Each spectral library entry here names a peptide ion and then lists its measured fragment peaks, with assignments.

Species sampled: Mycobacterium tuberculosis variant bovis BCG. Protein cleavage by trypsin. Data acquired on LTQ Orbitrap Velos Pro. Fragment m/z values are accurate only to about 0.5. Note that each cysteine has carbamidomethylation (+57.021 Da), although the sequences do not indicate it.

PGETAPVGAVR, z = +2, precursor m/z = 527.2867
598.42 ... 100 <y6>
518.42 ... 41 <parent-H2O(2+)>
456.25 ... 30 <b5>
599.39 ... 28 <y6 isotope>
669.46 ... 27 <y7>
438.25 ... 22 <b5-H2O>
770.51 ... 21 <y8>
284.09 ... 19 <b3>
956.57 ... 11 <y10>
385.22 ... 9 <b4>
771.51 ... 8 <y8 isotope>
899.54 ... 8 <y9>
670.50 ... 7 <y7 isotope>
274.19 ... 7 <y2>
653.79 ... 7
402.26 ... 6 <y4>
957.54 ... 5 <y10 isotope>
457.26 ... 5 <b5 isotope>
428.30 ... 5 <a5>
367.21 ... 4 <b4-H2O>
439.24 ... 4
509.44 ... 4
654.52 ... 4
900.50 ... 3 <y9 isotope>
652.50 ... 3
420.19 ... 3
879.52 ... 3 <b10>
394.29 ... 3
285.10 ... 3
155.05 ... 2 <b2>
412.23 ... 2
410.26 ... 2
465.86 ... 2
515.08 ... 2
256.14 ... 2
634.37 ... 2 <b7-H2O>
635.48 ... 2
510.32 ... 2
460.13 ... 2
501.35 ... 2 <y5>
Probability correct: 0.99